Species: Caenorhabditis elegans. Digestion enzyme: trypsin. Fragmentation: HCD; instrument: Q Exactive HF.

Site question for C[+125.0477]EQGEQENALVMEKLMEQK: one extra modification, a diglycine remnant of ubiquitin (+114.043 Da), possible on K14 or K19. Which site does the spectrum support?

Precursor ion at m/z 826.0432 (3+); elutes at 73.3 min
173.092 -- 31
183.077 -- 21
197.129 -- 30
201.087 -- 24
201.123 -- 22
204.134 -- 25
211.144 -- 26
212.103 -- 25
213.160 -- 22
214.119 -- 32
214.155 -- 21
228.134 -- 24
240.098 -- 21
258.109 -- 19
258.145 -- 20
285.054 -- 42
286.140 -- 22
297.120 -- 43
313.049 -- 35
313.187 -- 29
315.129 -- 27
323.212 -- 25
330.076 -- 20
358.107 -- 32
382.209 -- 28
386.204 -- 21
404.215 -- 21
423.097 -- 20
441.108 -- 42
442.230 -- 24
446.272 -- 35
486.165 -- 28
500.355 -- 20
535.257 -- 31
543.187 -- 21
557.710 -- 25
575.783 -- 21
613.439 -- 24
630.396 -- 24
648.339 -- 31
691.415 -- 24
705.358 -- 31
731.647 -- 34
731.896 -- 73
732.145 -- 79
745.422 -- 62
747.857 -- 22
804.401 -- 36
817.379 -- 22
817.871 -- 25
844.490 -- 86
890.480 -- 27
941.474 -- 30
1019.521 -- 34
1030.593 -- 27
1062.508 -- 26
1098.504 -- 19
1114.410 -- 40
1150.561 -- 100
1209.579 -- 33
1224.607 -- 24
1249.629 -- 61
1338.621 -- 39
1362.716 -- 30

The modification is assigned to K14: C[+125.0477]EQGEQENALVMEK[+114.0429]LMEQK. Looking at y3 at 404.215, y4 at 535.257 and y5 at 648.339, the match is with K14, not with K19.

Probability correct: 0.99
Assignments: 404.215 y3, 535.257 y4, 648.339 y5, 890.480 y6, 1019.521 y7, 1150.561 y8, 575.783 y8(2+), 1249.629 y9, 1362.716 y10, 358.107 b2, 486.165 b3, 543.187 b4, 1114.410 b9, 258.145 y2-17, 386.204 y3-18, 297.120 EQG-18 internal, 315.129 EQG internal